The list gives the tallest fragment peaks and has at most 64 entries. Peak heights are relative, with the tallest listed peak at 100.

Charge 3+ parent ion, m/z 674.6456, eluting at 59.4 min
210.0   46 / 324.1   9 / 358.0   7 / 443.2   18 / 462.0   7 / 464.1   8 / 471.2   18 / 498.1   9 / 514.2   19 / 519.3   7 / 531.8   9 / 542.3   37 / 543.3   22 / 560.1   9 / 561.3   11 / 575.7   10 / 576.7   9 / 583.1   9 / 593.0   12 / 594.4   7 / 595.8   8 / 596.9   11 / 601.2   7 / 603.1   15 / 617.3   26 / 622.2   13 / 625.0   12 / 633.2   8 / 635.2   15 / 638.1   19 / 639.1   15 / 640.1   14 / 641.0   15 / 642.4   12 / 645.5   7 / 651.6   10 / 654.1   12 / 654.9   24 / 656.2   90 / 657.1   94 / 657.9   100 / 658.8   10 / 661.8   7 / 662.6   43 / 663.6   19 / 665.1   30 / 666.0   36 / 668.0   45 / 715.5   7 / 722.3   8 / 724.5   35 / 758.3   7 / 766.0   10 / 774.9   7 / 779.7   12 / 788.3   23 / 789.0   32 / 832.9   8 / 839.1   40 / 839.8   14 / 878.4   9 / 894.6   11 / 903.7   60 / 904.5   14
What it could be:
#1 TDETQITMQHFESAIDR: firm
Theoretical neutral mass: 2020.9160 Da
Precursor mass error: -0.5 ppm
Matched intensity: 28%
Bonds covered: 8 of 16
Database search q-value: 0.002
Observed mass: 2020.915 Da
Stretches of unproven order: T1-D2, M8-E12, A14-R17
Peak labels: y5 = 561.3, y10++ = 617.3, b11-H2O++ = 657.9, y11++ = 668.0, y12-H2O++ = 715.5, y12++ = 724.5, b13-H2O++ = 766.0, b13++ = 774.9, y13++ = 788.3, y14++ = 839.1, y15++ = 903.7

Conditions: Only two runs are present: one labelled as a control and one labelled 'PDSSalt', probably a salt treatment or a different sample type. Digestion of the proteins employed trypsin. The fragments were produced by CID. MS2 resolution: low (0.5 m/z tolerance).